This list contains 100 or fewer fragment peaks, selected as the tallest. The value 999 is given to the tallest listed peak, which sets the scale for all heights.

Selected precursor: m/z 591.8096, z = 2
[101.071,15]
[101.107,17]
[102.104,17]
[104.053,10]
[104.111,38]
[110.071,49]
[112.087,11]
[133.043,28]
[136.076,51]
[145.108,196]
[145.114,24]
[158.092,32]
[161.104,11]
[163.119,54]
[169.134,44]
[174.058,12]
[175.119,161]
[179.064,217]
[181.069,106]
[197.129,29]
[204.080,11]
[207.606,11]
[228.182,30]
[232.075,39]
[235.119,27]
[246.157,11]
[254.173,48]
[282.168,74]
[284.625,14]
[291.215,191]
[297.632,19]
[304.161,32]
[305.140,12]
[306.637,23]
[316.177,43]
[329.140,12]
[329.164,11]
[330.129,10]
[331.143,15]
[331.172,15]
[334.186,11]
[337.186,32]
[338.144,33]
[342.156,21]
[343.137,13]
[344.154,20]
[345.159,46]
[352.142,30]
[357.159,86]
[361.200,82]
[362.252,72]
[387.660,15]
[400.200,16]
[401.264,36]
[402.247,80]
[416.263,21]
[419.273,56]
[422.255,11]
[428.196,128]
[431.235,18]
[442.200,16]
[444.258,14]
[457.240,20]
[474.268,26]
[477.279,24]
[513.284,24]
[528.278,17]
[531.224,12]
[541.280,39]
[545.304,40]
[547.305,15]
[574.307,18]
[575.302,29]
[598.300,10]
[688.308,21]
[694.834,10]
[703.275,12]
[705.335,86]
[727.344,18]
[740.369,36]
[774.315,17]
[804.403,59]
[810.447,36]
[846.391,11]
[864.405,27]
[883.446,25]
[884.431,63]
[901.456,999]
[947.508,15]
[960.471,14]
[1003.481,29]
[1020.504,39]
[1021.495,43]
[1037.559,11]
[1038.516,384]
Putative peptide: [iTRAQ4plex]-HPVC[Carbamidomethyl]ALGER
Match confidence: 0.99
Elemental formula: C47[13C]3H83N16[15N]O14S
Monoisotopic mass: 1181.6097 Da
Mass error: -4.3 ppm
Intensity explained: 48%
Source protein: Ciliary microtubule inner protein 2A (Cimip2a, Q9D4K5)
Residues: 256-264
Taxon: Mus musculus
Fragment matches: 901.456 [y8], 145.108 [whole tag], 175.119 [y1], 428.196 [PVC[Carbamidomethyl]A internal], 705.335 [y6], 357.159 [PVC[Carbamidomethyl] internal], 282.168 [b1], 884.431 [y8-NH3], 804.403 [y7], 110.071 [imm H], 254.173 [a1], 345.159 [C[Carbamidomethyl]AL internal], 545.304 [y5], 541.280 [PVC[Carbamidomethyl]AL internal], 304.161 [y2], 158.092 [y1-NH3], 133.043 [imm C(cam)], 474.268 [y4], 883.446 [y8-H2O], 688.308 [y6-NH3], 344.154 [y3-NH3], 457.240 [y4-NH3], 528.278 [y5-NH3], 331.143 [VC[Carbamidomethyl]A internal], 112.087 [imm R-NH3], 598.300 [PVC[Carbamidomethyl]ALG internal]

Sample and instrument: Biological source: Mus musculus. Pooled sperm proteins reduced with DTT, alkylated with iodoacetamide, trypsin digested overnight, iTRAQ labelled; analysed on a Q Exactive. The sample: material: sperm; itraq mix: Cmtm4 knockout and wild type. Digestion enzyme: trypsin. Tandem mass spectra were obtained on Q Exactive.